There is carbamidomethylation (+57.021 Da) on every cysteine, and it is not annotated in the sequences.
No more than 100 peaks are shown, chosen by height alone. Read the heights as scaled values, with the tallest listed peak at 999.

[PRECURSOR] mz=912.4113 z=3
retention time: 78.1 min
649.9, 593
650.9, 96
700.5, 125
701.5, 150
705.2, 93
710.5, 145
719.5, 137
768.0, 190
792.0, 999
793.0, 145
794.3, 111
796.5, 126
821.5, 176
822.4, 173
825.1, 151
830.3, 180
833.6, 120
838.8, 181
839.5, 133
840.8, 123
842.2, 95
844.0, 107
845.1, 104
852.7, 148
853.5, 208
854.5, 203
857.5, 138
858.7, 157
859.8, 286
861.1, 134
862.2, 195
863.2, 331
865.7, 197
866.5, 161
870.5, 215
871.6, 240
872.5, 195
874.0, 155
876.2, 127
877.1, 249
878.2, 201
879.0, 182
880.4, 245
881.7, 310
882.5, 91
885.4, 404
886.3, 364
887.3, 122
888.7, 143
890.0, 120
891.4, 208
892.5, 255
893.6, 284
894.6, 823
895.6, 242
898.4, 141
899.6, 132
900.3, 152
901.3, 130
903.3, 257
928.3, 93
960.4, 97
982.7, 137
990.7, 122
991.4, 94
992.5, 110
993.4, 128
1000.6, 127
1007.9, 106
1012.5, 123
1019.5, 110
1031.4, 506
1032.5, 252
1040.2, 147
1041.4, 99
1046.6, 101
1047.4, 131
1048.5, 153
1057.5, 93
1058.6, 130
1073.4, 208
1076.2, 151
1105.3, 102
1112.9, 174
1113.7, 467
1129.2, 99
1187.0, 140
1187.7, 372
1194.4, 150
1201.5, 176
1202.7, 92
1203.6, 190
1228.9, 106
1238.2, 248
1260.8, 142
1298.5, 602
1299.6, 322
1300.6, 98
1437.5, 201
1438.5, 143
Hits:
1) YPSYPQSHGWSFPGIGEFICYDK (confidence 99%)
Molecular formula: C129H171N29O36S
Intensity explained: 22%
Cleavages seen: 10 of 22
Precursor neutral mass: 2734.212 Da
Order not shown by the fragments: Y1-Q6, S7-H8, G9-W10, S11-F12, E17-F18, C20-K23
Interpreted peaks:
m/z 1298.5: y11
m/z 649.9: y11²⁺
m/z 1031.4: y8
m/z 1299.6: y11 isotope
m/z 881.7: b16²⁺
m/z 1032.5: y8 isotope
m/z 1437.5: b12
m/z 768.0: b13²⁺
m/z 1203.6: b10
m/z 1201.5: y10
m/z 1076.2: b19²⁺
m/z 1438.5: b12 isotope
m/z 888.7: y15²⁺
m/z 719.5: b12²⁺
m/z 1000.6: y17²⁺
m/z 796.5: b14²⁺
m/z 1019.5: b18²⁺
m/z 960.4: b8

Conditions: Proteins were subjected to digestion with trypsin. The peptide ions were fragmented by CID. Fragment tolerance: 0.5 m/z.